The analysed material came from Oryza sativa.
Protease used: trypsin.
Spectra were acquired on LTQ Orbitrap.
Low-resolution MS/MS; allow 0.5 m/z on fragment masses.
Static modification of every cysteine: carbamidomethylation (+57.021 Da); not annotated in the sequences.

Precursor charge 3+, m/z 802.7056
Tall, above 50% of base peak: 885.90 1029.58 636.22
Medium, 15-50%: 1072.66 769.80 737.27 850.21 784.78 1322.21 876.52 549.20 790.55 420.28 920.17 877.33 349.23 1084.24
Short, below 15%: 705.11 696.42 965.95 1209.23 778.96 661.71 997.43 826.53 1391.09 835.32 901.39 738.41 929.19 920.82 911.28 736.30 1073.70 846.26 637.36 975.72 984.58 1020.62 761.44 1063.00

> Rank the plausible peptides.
{"ETVQECVSEFISFITSEASDK": 0.99}

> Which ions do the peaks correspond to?
885.90 (b15^2) | 1029.58 (b18^2) | 636.22 (y6) | 1072.66 (b19^2) | 769.80 (b13-H2O^2) | 737.27 (y7) | 850.21 (y8) | 549.20 (y5) | 420.28 (y4) | 349.23 (y3) | 1084.24 (y10) | 705.11 (b12^2) | 696.42 (b12-H2O^2) | 965.95 (y17-H2O^2) | 1209.23 (b10) | 778.96 (b13^2) | 661.71 (b11^2) | 997.43 (y9) | 826.53 (b14-H2O^2) | 835.32 (b14^2) | 901.39 (y16-H2O^2) | 738.41 (y7 M+1) | 929.19 (b16^2) | 846.26 (b7) | 637.36 (y6 M+1) | 1020.62 (b18-H2O^2)

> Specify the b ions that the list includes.
b7, b10, b11, b12, b13, b14, b15, b16, b18 and b19.

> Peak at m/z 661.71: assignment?
That peak, m/z 661.71, is b11^2: the first 11 residues (ETVQECVSEFI), charge 2+.